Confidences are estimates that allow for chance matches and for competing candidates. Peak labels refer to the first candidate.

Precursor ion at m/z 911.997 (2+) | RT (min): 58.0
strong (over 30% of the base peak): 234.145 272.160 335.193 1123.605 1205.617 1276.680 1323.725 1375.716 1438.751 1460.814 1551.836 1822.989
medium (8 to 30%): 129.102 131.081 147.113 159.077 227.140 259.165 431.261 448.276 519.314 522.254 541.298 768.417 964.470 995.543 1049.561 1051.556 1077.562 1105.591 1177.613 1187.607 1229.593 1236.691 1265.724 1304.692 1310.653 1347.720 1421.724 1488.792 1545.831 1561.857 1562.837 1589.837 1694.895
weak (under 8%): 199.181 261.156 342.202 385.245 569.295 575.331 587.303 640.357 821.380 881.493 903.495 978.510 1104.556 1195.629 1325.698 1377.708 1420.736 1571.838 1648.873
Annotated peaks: no ion series assigned
First choice: none found
Observed mass: 1821.979 Da

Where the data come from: This one is from Mus musculus. Enzyme: trypsin. Acquisition instrument: Q Exactive HF.